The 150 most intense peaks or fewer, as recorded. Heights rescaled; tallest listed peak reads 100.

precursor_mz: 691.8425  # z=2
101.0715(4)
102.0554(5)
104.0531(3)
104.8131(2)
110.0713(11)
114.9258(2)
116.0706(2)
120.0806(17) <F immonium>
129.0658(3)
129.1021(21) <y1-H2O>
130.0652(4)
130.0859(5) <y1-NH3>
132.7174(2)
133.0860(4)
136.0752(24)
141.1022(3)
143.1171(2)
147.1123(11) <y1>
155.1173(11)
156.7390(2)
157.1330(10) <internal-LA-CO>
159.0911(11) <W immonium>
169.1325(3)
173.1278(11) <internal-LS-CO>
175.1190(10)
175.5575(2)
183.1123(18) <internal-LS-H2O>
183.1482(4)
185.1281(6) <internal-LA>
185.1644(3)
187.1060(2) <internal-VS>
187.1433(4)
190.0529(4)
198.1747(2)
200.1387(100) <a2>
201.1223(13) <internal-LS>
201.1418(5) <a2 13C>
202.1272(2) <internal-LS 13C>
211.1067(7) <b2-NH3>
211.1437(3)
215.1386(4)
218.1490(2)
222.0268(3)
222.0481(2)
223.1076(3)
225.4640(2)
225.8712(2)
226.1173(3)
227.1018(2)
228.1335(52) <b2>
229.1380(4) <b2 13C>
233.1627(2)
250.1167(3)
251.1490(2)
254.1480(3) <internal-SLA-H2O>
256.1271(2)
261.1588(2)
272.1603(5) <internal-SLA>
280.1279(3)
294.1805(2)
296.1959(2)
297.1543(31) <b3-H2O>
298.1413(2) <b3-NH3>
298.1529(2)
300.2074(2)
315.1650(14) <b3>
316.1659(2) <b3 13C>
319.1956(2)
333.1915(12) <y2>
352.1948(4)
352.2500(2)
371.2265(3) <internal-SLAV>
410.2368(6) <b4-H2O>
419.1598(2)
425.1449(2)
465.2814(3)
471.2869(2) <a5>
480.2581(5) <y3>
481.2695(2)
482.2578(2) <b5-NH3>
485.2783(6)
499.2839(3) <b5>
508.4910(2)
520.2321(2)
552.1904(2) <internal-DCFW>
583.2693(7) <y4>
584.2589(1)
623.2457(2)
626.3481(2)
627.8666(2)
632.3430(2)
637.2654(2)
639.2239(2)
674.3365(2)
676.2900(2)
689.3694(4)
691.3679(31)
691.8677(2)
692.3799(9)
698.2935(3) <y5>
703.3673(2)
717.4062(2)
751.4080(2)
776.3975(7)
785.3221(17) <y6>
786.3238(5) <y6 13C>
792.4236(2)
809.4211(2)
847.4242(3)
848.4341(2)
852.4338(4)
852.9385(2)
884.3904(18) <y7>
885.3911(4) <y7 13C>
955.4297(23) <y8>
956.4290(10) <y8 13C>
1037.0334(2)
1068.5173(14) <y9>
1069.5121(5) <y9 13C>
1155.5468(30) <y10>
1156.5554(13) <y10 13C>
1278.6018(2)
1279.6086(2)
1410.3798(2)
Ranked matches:
1. NLSLAVSDCFWK, confident
Intensity explained: 65%; Backbone bonds with an ion: 10 of 11; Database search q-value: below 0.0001; Source protein: Dynamin-like GTPase OPA1, mitochondrial (OPA1, O60313)
Probable second peptide in the scan: TLHLPVSTTLSDVLDRVSDTPSITAK, charge 4, m/z 692.38; its peaks: b2 215.1386, y2 218.1490, y3 319.1956, b3 352.1948, b4 465.2814, y7 717.4062

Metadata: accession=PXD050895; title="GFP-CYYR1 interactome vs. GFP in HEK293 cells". Species of origin: Homo sapiens. Sample conditions: strain: HEK293; material: cell lysate; extract: GFP-Trap affinity pull-down. Protease used: trypsin. Instrument and fragmentation method: Q Exactive HF-X, HCD.